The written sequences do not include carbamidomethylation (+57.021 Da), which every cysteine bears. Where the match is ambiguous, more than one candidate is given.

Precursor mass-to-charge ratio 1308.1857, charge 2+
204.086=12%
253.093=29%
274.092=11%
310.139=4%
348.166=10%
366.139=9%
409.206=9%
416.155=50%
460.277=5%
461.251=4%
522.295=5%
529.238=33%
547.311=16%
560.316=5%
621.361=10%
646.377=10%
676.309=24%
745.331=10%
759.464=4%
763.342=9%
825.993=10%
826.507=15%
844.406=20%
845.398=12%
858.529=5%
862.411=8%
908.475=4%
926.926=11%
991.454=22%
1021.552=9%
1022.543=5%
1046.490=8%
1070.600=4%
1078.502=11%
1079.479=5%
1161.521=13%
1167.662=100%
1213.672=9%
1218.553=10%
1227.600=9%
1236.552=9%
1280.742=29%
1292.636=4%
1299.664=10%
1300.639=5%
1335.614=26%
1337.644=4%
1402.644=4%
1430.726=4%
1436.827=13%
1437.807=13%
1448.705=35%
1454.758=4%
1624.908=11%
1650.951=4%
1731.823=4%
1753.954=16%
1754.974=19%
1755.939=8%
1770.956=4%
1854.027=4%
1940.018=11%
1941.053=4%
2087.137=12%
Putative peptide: DHYIFSVESTGVLPPDVLVSEAIK
How sure: very strong, 99%
PTMs: none; Chemical formula: C120H187N27O38; Error: +1.5 ppm; Matched intensity: 69%; Cleavages seen: 17 of 23; Protein match: DNA-directed RNA polymerases I and III subunit RPAC1 (POLR1C, O15160); Residues: 304-327; Protein's organism: Homo sapiens; Observed mass: 2614.357 Da
Fragment assignments:
m/z 460.277: y4
m/z 547.311: y5
m/z 646.377: y6
m/z 759.464: y7
m/z 858.529: y8
m/z 1070.600: y10
m/z 1167.662: y11
m/z 1280.742: y12
m/z 1436.827: y14
m/z 1624.908: y16
m/z 1753.954: y17
m/z 2087.137: y20
m/z 253.093: b2
m/z 416.155: b3
m/z 529.238: b4
m/z 676.309: b5
m/z 763.342: b6
m/z 862.411: b7
m/z 991.454: b8
m/z 1236.552: b11
m/z 1335.614: b12
m/z 1448.705: b13
m/z 745.331: b6-H2O
m/z 844.406: b7-H2O
m/z 1161.521: b10-H2O
m/z 1218.553: b11-H2O
m/z 1299.664: precursor-NH3^2+
m/z 310.139: int(PPD)
m/z 409.206: int(PPDV)
m/z 522.295: int(PPDVL)
m/z 621.361: int(PPDVLV)

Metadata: In terms of species, the sample is from Homo sapiens. Conditions of this sample: strain: LoVo. Digested with trypsin. Peptide fragmentation: HCD.